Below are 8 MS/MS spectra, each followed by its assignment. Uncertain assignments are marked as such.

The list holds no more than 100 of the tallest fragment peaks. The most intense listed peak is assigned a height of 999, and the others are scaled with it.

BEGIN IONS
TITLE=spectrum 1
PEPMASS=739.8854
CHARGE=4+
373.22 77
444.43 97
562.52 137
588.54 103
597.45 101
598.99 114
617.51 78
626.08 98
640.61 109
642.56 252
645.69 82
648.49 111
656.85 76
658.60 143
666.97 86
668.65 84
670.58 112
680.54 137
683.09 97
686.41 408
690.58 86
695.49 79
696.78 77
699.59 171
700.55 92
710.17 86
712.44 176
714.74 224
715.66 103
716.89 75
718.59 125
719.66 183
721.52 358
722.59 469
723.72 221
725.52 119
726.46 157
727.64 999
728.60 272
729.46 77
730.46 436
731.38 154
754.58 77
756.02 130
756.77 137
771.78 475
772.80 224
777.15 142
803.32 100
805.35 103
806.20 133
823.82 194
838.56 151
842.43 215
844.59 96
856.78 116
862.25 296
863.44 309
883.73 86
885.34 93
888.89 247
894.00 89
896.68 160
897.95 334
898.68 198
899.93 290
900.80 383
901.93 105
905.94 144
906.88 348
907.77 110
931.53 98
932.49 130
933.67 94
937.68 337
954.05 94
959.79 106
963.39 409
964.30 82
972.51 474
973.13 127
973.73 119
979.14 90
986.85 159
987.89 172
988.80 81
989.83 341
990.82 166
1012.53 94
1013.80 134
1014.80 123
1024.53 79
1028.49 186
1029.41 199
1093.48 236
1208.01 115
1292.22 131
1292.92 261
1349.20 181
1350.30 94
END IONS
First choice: QILSHAFDVEEQIVDSMLEGNGVAIIK selected as M+1 (confidence 50%) or Q(+0.98)ILSHAFDVEEQIVDSMLEGNGVAIIK (confidence 40%) or QILSHAFDVEEQ(+0.98)IVDSMLEGNGVAIIK (confidence 5%)
Either deamidation, or the instrument picked a heavier isotope.
Peak assignments for the leading candidate: y_8 (771.78) | b_17-H2O++ (963.39) | y_9 (900.80) | b_16++ (906.88) | b_19++ (1093.48) | y_7 (714.74) | y_8 isotope (772.80) | b_12++ (699.59) | y_10 (1013.80) | b_13++ (756.02) | y_18++ (973.13) | y_9 isotope (901.93) | y_7 isotope (715.66) | y_4 (444.43) | y_9-NH3 (883.73) | y_8-NH3 (754.58) | y_7-H2O (696.78)

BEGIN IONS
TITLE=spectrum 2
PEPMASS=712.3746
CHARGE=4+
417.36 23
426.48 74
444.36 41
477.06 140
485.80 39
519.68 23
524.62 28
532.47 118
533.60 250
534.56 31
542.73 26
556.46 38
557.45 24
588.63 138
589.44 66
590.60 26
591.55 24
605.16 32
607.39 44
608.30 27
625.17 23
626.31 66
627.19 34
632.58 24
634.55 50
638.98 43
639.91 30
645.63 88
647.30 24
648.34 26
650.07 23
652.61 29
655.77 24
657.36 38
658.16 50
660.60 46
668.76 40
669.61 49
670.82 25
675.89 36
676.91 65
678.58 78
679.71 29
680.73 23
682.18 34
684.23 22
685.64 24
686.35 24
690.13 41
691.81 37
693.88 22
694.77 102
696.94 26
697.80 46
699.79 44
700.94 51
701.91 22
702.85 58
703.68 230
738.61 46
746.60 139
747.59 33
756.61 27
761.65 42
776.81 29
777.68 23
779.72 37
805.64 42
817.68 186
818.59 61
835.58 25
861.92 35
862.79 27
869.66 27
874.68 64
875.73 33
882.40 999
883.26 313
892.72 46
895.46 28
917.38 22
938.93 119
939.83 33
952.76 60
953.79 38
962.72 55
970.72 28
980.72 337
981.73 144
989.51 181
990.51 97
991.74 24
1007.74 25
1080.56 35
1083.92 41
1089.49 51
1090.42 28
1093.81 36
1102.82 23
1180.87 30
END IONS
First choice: RVDNALSLTLPLDAATNRDEVAAYEK selected as M+1 (confidence 65%) or RVDNALSLTLPLDAATN(+0.98)RDEVAAYEK (confidence 30%)
Either deamidation, or the instrument picked a heavier isotope.
Peak assignments for the leading candidate: y_16++ (882.40) | b_16-H2O++ (817.68) | y_16+++ (588.63) | y_17++ (938.93)

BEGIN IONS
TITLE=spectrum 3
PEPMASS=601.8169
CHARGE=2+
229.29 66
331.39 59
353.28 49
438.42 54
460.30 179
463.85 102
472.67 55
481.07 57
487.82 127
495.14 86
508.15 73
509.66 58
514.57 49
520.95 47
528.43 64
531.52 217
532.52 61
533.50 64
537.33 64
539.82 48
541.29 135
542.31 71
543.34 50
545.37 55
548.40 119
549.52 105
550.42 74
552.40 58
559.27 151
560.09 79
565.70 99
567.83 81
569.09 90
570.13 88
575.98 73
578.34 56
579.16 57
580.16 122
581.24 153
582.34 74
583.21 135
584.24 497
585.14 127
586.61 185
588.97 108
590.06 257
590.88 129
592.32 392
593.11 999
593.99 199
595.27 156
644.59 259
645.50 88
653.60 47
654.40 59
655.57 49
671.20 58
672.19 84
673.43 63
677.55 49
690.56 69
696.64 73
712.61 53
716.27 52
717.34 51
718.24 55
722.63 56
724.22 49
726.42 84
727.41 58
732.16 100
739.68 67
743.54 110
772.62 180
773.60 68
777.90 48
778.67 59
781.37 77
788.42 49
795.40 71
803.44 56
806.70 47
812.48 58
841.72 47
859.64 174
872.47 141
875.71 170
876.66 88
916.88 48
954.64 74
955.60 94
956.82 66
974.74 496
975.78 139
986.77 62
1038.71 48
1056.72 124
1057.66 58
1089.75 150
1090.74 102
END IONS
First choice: IDN(+0.98)SQLAEIAK (confidence 98%)
Chemical formula: C51H87N13O20
Calculated mass: 1201.6190 Da
Backbone bonds with an ion: 9 of 10
Peak assignments: prec-H2O++ (593.11) | y_9 (974.74) | y_6 (644.59) | y_5 (531.52) | y_7 (772.62) | y_4 (460.30) | y_8 (859.64) | b_5 (559.27) | y_10 (1089.75) | b_8 (872.47) | y_9 isotope (975.78) | b_5-H2O (541.29) | b_10 (1056.72) | b_7 (743.54) | y_10 isotope (1090.74) | y_6 isotope (645.50) | b_7-NH3 (726.42) | y_7 isotope (773.60) | b_2 (229.29) | y_5 isotope (532.52) | b_6-H2O (654.40) | y_3 (331.39) | b_10 isotope (1057.66) | b_10-H2O (1038.71) | y_8-H2O (841.72)

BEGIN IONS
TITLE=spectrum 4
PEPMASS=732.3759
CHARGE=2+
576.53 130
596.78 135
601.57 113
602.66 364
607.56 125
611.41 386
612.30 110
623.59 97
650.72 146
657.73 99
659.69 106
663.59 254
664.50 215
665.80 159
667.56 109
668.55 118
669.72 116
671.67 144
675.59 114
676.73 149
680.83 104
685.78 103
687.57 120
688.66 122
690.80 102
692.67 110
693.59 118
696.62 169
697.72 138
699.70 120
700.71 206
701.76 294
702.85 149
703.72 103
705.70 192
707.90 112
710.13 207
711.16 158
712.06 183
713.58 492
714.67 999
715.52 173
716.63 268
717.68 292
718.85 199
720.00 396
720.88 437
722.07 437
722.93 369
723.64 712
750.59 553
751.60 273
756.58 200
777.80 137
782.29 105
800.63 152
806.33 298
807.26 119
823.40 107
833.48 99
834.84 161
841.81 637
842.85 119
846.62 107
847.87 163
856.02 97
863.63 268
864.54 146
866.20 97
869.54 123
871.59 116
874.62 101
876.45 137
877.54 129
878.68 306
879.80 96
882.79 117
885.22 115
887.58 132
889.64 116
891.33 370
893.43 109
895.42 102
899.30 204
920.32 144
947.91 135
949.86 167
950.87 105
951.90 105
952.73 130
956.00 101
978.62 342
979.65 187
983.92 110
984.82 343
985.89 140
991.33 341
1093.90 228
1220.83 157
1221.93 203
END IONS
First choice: LEELDLSSNSLSR selected as M+1 (confidence 98%)
Chemical formula: C60H103N17O25
Calculated mass: 1461.7311 Da
Backbone bonds with an ion: 6 of 12
Peak assignments: y_7 (750.59) | b_6 (713.58) | y_9 (978.62) | y_7 isotope (751.60) | y_8 (863.63) | y_6 (663.59) | y_9 isotope (979.65) | y_11 (1220.83) | b_7 (800.63) | y_8 isotope (864.54) | b_8 (887.58) | y_5 (576.53)

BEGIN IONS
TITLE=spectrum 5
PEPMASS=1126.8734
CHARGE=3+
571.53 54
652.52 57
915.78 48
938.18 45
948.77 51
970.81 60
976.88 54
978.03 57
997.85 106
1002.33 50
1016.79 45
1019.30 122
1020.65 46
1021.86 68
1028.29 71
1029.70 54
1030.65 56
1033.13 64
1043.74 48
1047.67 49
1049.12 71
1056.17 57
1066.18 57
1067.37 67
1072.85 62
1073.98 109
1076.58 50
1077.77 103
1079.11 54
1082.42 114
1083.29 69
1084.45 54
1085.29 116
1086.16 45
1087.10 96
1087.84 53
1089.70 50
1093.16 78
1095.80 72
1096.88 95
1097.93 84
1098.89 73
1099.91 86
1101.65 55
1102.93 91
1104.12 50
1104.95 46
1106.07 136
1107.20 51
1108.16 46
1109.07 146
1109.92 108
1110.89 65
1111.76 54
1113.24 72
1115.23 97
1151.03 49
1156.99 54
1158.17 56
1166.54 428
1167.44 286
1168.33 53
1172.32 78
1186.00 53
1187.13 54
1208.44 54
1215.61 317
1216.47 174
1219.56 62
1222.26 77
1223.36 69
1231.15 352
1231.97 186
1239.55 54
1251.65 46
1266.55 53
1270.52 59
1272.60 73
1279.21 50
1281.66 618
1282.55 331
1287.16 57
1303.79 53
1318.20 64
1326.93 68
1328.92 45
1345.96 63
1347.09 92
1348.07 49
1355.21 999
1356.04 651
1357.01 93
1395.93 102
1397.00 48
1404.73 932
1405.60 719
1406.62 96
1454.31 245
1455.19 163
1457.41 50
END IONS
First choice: LTEQVVFTEPYMIASNN(+0.98)HWTTPQLDEDAK (confidence 25%) or LTEQVVFTEPYMIASN(+0.98)NHWTTPQLDEDAK (confidence 25%) or LTEQVVFTEPYMIASNNHWTTPQ(+0.98)LDEDAK (confidence 15%)
Too few site-determining ions to place the modification firmly.
Peak assignments for the leading candidate: y_23++ (1355.21) | y_24++ (1404.73) | y_22++ (1281.66) | y_20++ (1166.54) | y_21++ (1231.15) | y_25++ (1454.31) | y_19-H2O++ (1109.07) | b_9 (1047.67)

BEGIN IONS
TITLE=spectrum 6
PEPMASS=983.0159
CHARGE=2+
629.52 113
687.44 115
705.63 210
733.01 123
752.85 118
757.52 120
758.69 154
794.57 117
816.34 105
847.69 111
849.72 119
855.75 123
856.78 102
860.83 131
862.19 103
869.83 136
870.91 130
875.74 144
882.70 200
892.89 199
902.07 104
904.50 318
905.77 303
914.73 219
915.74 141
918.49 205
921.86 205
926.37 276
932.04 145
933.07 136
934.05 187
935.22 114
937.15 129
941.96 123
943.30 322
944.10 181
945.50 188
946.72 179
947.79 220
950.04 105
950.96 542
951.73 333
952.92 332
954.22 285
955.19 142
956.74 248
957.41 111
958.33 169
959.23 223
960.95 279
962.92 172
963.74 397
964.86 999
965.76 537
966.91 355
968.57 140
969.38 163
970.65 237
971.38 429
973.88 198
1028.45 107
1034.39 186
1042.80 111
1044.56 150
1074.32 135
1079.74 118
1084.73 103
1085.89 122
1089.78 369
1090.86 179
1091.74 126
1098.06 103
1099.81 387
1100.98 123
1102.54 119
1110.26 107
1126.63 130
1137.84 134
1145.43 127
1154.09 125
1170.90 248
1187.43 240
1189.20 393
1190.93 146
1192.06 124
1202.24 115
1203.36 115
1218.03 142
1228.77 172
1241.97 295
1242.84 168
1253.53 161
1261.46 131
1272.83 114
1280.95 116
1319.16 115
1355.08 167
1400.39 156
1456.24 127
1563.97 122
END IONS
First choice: M(+15.99)PTYTIAANAGVEGAVVVGK selected as M+1 (confidence 40%)
Peak assignments: y_12 (1099.81) | b_11-H2O (1089.78) | y_14 (1241.97) | y_13 (1170.90) | y_10 (914.73) | b_6-H2O (705.63) | prec-H2O++ (973.88) | b_11-H2O isotope (1090.86) | y_14 isotope (1242.84) | y_15 (1355.08) | y_8 (758.69) | y_10 isotope (915.74) | y_18++ (860.83) | y_12 isotope (1100.98) | b_7 (794.57) | y_7 (629.52) | b_8-H2O (847.69)

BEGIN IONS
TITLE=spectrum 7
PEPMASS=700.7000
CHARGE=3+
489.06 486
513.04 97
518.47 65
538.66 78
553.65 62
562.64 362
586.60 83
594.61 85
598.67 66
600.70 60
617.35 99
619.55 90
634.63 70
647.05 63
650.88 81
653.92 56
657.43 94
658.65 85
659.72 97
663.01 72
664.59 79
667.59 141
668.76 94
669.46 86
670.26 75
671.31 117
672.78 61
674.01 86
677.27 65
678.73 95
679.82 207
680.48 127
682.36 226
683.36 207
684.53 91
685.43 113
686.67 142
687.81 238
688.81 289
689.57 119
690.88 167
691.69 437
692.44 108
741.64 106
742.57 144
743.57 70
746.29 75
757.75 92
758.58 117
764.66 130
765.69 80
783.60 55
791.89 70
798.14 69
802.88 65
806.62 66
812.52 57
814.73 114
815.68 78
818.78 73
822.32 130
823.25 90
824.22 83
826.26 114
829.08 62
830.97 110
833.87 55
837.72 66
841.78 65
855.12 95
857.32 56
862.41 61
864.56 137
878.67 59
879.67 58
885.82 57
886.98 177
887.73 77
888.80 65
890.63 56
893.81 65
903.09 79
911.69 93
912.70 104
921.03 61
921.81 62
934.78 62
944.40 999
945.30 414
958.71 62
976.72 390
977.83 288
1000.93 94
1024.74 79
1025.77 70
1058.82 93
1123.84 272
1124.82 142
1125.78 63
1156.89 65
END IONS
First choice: VLDEQ(+0.98)RPGEVPDFVEITR (confidence 80%) or VLDEQRPGEVPDFVEITR selected as M+1 (confidence 10%)
Either deamidation, or the instrument picked a heavier isotope.
Peak assignments for the leading candidate: y_16++ (944.40) | y_8++ (489.06) | y_8 (976.72) | b_10++ (562.64) | y_8 isotope (977.83) | b_6 or b_13++ (742.57) | y_6 (764.66) | y_5 (617.35) | y_6 isotope (765.69) | y_9++ (538.66) | y_4 (518.47) | y_8-H2O (958.71)

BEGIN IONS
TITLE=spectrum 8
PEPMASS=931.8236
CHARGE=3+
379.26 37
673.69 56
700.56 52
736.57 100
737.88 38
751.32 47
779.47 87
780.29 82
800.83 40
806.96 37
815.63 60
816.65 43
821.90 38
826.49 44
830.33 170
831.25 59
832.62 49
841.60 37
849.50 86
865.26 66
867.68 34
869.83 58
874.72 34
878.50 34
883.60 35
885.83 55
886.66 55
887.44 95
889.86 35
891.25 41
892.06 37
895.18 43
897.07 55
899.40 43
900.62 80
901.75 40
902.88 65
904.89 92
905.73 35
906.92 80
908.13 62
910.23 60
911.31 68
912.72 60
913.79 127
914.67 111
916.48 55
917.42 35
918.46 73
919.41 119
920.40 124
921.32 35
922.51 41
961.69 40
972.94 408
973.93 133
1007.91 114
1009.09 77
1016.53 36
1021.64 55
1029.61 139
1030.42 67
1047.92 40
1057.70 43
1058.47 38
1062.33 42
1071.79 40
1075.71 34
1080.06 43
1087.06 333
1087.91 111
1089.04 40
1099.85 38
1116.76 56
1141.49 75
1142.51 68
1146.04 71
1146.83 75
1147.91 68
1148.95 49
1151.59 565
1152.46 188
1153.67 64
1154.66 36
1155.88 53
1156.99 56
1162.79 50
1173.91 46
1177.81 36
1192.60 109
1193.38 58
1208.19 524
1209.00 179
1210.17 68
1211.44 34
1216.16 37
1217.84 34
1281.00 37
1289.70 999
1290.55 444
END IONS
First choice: none found

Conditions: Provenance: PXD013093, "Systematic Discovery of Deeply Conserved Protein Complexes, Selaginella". Source species: Selaginella moellendorffii. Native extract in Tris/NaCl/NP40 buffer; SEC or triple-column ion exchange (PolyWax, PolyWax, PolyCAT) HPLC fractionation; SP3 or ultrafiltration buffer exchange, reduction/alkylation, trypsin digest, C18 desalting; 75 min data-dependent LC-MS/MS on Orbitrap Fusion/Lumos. Cleavage enzyme: trypsin. Spectrometer: Orbitrap Fusion Lumos. Fragment masses are of low resolution, good to about 0.5 m/z.